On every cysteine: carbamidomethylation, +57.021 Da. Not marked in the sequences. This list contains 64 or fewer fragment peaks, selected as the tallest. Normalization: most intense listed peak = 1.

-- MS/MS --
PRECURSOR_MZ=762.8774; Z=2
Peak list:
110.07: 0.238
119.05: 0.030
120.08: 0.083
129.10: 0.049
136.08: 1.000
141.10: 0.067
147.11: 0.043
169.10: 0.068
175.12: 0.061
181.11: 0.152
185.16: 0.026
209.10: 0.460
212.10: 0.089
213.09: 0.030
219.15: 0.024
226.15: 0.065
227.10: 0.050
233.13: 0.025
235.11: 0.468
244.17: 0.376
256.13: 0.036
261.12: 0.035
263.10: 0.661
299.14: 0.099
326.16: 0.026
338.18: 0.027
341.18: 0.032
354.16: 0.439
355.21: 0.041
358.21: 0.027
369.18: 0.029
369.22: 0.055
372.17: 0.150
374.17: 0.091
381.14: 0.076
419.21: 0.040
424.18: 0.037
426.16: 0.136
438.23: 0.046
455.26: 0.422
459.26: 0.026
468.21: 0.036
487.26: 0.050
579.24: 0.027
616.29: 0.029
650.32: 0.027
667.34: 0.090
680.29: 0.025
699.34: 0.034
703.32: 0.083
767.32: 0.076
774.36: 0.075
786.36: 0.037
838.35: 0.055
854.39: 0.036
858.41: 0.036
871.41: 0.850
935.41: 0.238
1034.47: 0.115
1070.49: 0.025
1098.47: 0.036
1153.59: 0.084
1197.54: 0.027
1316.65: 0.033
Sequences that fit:
1. HAYPEFLPDPNPK (98%)
Mods: none | Elemental formula: C72H101N17O20 | Error: -0.4 ppm | Matched intensity: 59% | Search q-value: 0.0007 | Order taken from the database: H1-A2, P4-L7, P8-D9
What each peak is:
imm(H): 110.07
imm(F): 120.08
y1-H2O: 129.10
imm(Y): 136.08
y1: 147.11
a2: 181.11
b2: 209.10
PN internal: 212.10
PD internal: 213.09
y2-H2O: 226.15
PE internal: 227.10
YP-CO internal: 233.13
AY internal: 235.11
y2: 244.17
YP internal: 261.12
y3-NH3: 341.18
b3-H2O: 354.16
y3: 358.21
b3: 372.17
PEF internal: 374.17
PDPN internal: 424.18
y4-NH3: 438.23
y4: 455.26
PEFL internal: 487.26
y6-NH3: 650.32
y6: 667.34
PEFLPD internal: 699.34
b7: 858.41
b9: 1070.49
y10: 1153.59
y11: 1316.65

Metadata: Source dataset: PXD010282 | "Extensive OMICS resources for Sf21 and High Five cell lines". Species listed for the study: Spodoptera frugiperda and Trichoplusia ni. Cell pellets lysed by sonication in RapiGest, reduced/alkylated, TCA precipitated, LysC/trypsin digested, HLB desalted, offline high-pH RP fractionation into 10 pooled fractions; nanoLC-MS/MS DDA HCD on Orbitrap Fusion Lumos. Proteolytic enzyme: trypsin. The peak lists were processed by MaxQuant, which moves fragments of known charge to their 1+ m/z.